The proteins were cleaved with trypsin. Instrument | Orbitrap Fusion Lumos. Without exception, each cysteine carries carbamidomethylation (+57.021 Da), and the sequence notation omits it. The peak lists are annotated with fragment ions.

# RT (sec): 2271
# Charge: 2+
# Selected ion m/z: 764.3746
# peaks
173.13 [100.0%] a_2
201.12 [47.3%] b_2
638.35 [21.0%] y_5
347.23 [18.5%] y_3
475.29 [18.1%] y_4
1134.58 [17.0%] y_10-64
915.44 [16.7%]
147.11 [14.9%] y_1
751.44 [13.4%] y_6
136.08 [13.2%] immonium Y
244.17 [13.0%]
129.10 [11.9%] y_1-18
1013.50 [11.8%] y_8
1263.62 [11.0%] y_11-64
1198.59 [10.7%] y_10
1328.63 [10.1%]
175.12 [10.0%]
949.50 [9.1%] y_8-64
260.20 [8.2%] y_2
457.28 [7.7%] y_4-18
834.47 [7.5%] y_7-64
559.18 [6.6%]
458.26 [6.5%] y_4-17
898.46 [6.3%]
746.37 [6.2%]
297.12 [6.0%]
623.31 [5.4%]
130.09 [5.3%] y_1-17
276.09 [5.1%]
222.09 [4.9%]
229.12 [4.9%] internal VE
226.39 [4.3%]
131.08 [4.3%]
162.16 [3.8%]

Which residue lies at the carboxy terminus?
Lysine, written K.

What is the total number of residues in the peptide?
13 residues in total.

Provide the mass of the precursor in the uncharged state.
M = (m/z − 1.00728) × 2 = 1526.735 Da.

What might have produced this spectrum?
TVEGQDM(ox)LYQSLK
How sure: near certain, 99%

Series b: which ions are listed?
b2.

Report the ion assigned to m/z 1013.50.
At m/z 1013.50: y_8, corresponding to the last 8 residues (DMLYQSLK), charge 1+.

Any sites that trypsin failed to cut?
No missed sites.